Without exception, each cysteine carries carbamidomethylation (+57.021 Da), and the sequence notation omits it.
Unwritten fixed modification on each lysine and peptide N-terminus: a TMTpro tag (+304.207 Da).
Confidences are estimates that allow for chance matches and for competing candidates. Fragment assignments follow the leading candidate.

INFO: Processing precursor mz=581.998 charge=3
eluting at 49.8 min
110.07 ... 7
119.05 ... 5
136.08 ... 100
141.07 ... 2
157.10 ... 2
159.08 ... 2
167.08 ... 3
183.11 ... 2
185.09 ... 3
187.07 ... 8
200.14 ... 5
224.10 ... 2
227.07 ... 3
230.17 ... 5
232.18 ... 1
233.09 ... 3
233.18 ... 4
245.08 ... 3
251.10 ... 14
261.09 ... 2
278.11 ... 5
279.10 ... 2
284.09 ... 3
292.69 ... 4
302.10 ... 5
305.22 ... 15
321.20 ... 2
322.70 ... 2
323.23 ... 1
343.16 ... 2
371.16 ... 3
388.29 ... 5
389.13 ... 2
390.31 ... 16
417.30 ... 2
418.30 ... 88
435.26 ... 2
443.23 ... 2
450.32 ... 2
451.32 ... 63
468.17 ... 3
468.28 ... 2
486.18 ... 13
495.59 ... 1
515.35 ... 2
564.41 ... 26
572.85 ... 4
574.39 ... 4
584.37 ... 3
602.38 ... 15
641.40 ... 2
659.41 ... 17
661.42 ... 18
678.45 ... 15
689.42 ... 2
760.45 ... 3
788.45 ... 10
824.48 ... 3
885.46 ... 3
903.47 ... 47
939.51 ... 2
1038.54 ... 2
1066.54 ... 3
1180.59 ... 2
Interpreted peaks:
| m/z | ion |
|---|---|
| 451.32 | y1 +K |
| 564.41 | y2 +L |
| 678.45 | y3 +N |
| 418.30 | b1 +L |
| 515.35 | b2 +P |
| 602.38 | b3 +S |
| 659.41 | b4 +G |
| 788.45 | b5 +E |
| 903.47 | b6 +D |
| 1066.54 | b7 +Y |
| 1180.59 | b8 +N |
| 661.42 | y3-NH3 |
| 824.48 | y4-NH3 |
| 939.51 | y5-NH3 |
| 584.37 | b3-H2O |
| 641.40 | b4-H2O |
| 885.46 | b6-H2O |
| 390.31 | a1 |
| 574.39 | a3 |
| 760.45 | a5 |
| 1038.54 | a7 |
| 157.10 | int. PS-CO |
| 159.08 | int. GE-CO |
| 167.08 | int. PS-H2O |
| 185.09 | int. PS |
| 187.07 | int. GE |
| 227.07 | int. ED-H2O |
| 245.08 | int. ED |
| 251.10 | int. DY-CO |
| 278.11 | int. YN |
| 279.10 | int. DY |
| 284.09 | int. GED-H2O |
| 302.10 | int. GED |
| 371.16 | int. PSGE |
| 389.13 | int. SGED |
| 486.18 | int. PSGED |
| 136.08 | imm(Y) |
| 305.22 | tag ion |
Possible identities:
#1 LPSGEDYNLK - 99%
Modified residues: only the fixed ones
Chemical formula: C66[13C]14H128N14[15N]4O24
Monoisotopic mass: 1742.9700 Da
Bonds covered: 9 of 9
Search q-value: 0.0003
Taxon: Homo sapiens
Residues whose order the peaks leave open: none

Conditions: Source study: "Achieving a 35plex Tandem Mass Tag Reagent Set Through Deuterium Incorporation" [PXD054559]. Taxonomy: Homo sapiens. Sample conditions: material: cells. The enzyme used for digestion was trypsin. Note that fragmentation was by HCD.